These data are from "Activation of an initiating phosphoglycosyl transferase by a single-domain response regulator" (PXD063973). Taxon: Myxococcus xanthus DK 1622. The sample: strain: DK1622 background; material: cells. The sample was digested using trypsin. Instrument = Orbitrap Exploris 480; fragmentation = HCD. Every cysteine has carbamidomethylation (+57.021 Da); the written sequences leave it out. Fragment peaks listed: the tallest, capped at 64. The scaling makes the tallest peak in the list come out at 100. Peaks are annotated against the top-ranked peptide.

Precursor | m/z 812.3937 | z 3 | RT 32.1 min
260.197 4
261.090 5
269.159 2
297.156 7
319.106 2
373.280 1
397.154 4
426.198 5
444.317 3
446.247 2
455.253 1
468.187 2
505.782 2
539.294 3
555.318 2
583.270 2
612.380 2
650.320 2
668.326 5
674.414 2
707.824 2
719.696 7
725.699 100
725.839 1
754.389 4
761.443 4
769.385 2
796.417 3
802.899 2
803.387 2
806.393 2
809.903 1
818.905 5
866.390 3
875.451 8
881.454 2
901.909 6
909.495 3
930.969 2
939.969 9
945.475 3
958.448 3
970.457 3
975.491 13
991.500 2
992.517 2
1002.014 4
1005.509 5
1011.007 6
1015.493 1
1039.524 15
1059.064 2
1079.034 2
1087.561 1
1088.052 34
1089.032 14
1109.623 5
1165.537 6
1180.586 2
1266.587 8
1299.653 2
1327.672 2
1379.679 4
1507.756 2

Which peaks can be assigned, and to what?
- y2 +IK, 260.20
- y3 +L, 373.28
- y4 +A, 444.32
- y6 +TE, 674.41
- y7 +S, 761.44
- y9 +ED, 1005.51
- y10 +C, 1165.54
- y10++, 583.27
- y11 +T, 1266.59
- y12 +L, 1379.68
- y13 +K, 1507.76
- y13++, 754.39
- y14++ +E, 818.91
- y15++ +L, 875.45
- y16++ +E, 939.97
- y17++ +A, 975.49
- y18++ +A, 1011.01
- y19++ +G, 1039.52
- y20++ +P, 1088.05
- y20+++, 725.70
- b2 +EM, 261.09
- y14-H2O++, 809.90
- y16-H2O++, 930.97
- y18-H2O++, 1002.01
- y20-H2O++, 1079.03
- b4-H2O, 397.15
- b5-H2O, 468.19
- prec-H2O+++, 806.39
- int. PGAA, 297.16
- int. PGAAE, 426.20

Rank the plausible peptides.
EMPGAAELEKLTCEDSTEALIK, probability 0.99